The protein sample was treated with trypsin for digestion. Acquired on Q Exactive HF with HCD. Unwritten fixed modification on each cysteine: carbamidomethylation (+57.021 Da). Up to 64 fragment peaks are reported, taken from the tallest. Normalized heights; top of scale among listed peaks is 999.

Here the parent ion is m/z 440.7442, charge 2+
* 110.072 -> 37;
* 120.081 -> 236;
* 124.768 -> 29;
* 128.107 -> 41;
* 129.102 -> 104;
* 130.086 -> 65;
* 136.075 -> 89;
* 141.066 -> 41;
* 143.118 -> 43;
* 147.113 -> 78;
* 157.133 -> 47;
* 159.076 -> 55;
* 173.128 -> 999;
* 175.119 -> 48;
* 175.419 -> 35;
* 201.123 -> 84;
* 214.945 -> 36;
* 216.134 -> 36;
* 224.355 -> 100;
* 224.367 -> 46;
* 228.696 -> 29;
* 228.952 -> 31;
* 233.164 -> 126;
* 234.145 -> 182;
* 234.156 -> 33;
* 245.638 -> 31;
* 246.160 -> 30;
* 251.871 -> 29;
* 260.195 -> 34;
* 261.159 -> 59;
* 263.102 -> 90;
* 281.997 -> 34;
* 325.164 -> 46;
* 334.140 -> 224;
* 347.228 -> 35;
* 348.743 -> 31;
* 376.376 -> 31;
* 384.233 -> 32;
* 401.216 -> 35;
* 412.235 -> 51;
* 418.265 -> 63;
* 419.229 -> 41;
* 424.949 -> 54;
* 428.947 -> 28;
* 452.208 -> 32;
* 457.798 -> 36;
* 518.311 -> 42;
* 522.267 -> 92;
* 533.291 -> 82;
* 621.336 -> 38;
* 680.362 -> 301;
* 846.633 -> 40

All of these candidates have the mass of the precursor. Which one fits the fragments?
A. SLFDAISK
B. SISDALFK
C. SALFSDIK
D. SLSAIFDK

Answer: A (SLFDAISK). Tally of matched b and y ions: 7 for A, 3 for B, 4 for C and 3 for D.

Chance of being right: 99%
Annotation: {"147.11": "y1", "234.15": "y2", "347.23": "y3", "418.27": "y4", "533.29": "y5", "680.36": "y6", "201.12": "b2", "129.10": "y1-H2O", "130.09": "y1-NH3", "216.13": "y2-H2O", "173.13": "a2", "233.16": "LF-CO internal", "261.16": "LF internal", "263.10": "FD internal", "334.14": "FDA internal", "120.08": "F immonium"}